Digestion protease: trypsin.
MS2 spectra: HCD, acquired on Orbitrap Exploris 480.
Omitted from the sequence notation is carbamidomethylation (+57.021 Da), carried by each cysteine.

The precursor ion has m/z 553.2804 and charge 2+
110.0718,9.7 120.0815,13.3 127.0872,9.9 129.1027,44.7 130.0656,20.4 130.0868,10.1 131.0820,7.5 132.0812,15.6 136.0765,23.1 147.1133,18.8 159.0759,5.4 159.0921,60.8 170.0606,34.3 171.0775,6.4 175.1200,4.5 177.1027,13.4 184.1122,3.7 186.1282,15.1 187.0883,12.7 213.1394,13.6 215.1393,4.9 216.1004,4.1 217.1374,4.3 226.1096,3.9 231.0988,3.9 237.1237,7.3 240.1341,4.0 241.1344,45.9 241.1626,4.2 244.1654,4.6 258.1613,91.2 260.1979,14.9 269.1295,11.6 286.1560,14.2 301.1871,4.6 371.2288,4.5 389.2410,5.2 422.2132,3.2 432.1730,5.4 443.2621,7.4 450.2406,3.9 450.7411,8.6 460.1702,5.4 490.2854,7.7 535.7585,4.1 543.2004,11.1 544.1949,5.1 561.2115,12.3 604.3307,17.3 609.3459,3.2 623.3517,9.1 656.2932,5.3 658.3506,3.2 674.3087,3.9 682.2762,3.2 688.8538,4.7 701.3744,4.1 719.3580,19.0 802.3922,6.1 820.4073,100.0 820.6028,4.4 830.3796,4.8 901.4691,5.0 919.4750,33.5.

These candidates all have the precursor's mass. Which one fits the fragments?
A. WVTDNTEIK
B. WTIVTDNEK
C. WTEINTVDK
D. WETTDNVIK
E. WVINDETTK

Final answer: A, WVTDNTEIK. How many b and y ions does each candidate match? 9 for A, 2 for B, 2 for C, 3 for D and 4 for E.

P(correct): 0.99
Ions assigned:
129.1027: y1-H2O
130.0868: y1-NH3
147.1133: y1
159.0921: immonium W
216.1004: internal NT
231.0988: internal TE
258.1613: a2
260.1979: y2
286.1560: b2
371.2288: y3-H2O
389.2410: y3
432.1730: internal TDNT
460.1702: internal DNTE
490.2854: y4
604.3307: y5
719.3580: y6
802.3922: y7-H2O
820.4073: y7
901.4691: y8-H2O
919.4750: y8